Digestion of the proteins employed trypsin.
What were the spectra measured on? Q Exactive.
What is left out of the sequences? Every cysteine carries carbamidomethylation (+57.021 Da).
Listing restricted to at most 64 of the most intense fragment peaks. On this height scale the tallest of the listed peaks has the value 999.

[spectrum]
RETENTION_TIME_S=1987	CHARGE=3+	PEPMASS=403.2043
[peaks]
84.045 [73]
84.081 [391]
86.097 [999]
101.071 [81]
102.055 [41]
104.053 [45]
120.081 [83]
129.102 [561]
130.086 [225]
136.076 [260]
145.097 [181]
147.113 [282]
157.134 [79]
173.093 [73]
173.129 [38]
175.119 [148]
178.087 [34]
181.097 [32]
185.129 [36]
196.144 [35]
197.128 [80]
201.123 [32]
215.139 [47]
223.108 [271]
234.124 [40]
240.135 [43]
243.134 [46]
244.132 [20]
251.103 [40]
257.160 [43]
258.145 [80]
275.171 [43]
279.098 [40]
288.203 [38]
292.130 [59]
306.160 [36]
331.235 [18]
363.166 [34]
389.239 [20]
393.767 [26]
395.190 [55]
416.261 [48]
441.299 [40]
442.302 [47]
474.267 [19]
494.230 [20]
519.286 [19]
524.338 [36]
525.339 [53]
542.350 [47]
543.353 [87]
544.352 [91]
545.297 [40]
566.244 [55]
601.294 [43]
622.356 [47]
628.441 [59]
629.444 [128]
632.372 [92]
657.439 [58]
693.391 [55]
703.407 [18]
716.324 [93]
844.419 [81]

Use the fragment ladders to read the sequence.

Converting the precursor at m/z 403.2043 (3+) to neutral mass gives 1206.591 Da.

The y series goes from the C-terminus, and its starting value is water plus a proton (19.018):
y1 147.113: +128.095 = K
y2 275.171: +128.058 = Q
y4 601.294: +326.123 = a mass that would fit Y + Y
y5 716.324: +115.030 = D
y6 844.419: +128.095 = K
Subtracting the last y ion from MH+: 363.18 = a stretch of undetermined residues

From these steps alone: {363.18}KD{326.123}QK.

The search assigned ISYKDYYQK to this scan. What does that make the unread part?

- ISY: calculated 363.179, observed 363.18
- YY: calculated 326.127, observed 326.123
Total: 1206.592 Da calculated, 1206.591 Da from the precursor.

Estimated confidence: firm
Labelled peaks:
immonium Q-NH3	84.045
immonium K-NH3	84.081
immonium L/I	86.097
immonium Q	101.071
y(1)-H2O	129.102
y(1)-NH3	130.086
immonium Y	136.076
y(1)	147.113
a(2)	173.129
b(2)	201.123
y(2)-H2O	257.160
y(2)-NH3	258.145
y(2)	275.171
b(4)-H2O	474.267
y(4)	601.294
y(5)	716.324
y(6)	844.419